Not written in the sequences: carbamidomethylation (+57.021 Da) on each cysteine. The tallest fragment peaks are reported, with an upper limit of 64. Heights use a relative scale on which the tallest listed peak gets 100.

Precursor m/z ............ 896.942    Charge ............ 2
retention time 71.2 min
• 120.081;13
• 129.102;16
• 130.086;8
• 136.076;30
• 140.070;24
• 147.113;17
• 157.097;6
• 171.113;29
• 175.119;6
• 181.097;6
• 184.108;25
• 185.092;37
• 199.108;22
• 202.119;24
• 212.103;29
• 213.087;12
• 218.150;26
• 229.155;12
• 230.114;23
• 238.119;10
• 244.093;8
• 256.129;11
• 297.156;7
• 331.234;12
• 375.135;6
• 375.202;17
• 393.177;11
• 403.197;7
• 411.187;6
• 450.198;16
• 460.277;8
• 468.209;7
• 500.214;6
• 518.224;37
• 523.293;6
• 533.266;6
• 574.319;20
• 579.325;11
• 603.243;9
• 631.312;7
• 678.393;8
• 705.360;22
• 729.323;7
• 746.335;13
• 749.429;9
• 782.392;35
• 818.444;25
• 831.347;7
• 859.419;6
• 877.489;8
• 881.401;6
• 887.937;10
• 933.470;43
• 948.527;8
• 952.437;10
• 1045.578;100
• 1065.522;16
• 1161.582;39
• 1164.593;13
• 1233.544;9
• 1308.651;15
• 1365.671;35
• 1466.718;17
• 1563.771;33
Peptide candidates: {"QTPTGFDIDLMNEIAK": "99%"}
Modifications: none; Elemental formula: C78H125N19O27S; Share of listed intensity explained: 59%; Neutral mass: 1791.869 Da; Order taken from the database: Q1-T2, D7-I8
Fragment matches:
- 120.081: imm F
- 129.102: y1-H2O
- 130.086: y1-NH3
- 147.113: y1
- 171.113: internal-TP-CO
- 181.097: internal-TP-H2O
- 199.108: internal-TP
- 202.119: a2
- 212.103: b2-H2O
- 213.087: b2-NH3
- 218.150: y2
- 230.114: b2
- 238.119: internal-PTG-H2O
- 244.093: internal-NE
- 256.129: internal-PTG
- 331.234: y3
- 375.135: internal-MNE
- 403.197: internal-PTGF
- 411.187: b4-NH3
- 460.277: y4
- 468.209: b5-NH3
- 518.224: internal-PTGFD
- 574.319: y5
- 631.312: internal-PTGFDI
- 705.360: y6
- 729.323: b7-H2O
- 782.392: y14++
- 818.444: y7
- 887.937: prec-H2O++
- 933.470: y8
- 1161.582: y10
- 1308.651: y11
- 1365.671: y12
- 1466.718: y13
- 1563.771: y14
Probable co-eluting peptide: YPDKYDVALVYSEVPAQAVGVFTR (3+, m/z 896.46): y1 175.119, y5 579.325, y6 678.393, y7 749.429, y8 877.489, b7 881.401, y9 948.527, b8 952.437, y10 1045.578, b9 1065.522, b10 1164.593

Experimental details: Digestion: trypsin. Peptides were fragmented with HCD and the spectra were recorded on Orbitrap Exploris 480.